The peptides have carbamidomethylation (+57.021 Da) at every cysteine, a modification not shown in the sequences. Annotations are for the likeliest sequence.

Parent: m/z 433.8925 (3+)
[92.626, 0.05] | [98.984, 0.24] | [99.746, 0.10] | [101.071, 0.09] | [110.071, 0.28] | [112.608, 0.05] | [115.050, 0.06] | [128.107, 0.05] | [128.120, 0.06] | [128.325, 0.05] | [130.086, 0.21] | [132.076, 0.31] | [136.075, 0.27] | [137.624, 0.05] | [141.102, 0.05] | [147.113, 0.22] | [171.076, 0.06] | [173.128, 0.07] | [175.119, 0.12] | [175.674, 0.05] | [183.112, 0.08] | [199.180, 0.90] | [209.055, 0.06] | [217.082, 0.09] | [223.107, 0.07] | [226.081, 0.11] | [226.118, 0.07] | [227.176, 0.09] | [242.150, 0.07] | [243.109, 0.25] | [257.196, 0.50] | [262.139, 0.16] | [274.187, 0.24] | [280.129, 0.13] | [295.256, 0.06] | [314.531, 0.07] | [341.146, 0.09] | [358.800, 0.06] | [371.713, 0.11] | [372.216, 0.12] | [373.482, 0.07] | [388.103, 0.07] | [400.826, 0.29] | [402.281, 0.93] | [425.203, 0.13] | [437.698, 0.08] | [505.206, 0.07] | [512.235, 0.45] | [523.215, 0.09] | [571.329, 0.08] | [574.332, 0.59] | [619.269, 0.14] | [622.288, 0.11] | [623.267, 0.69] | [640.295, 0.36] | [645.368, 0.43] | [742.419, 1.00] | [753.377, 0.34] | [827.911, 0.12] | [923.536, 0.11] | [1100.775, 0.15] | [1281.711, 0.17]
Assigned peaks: 147.11: y1; 402.28: y3; 574.33: y5; 645.37: y6; 742.42: y7; 371.71: y7 2+; 243.11: b2; 130.09: y1-NH3; 226.08: b2-NH3; 226.12: PAG internal; 341.15: DPAG internal; 101.07: immonium Q
Assignment: NQVTDPAGDVRK 99%
Mods: none
Calculated monoisotopic mass: 1298.6579 Da
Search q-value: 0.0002
From protein: Fas-associated factor-related (G4V6D7)
Protein positions: 132-143
Likely interfering peptide: IIQSYDK/2 at m/z 433.73, with 227.18: b2; 262.14: y2; 425.20: y3; 512.24: y4; 640.30: y5; 753.38: y6

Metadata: Species sampled: Schistosoma mansoni. The sample: material: esophageal fragment of adult worm; time: adult, 45 days after mouse infection. The sample was digested using trypsin. Acquisition was done on Q Exactive HF.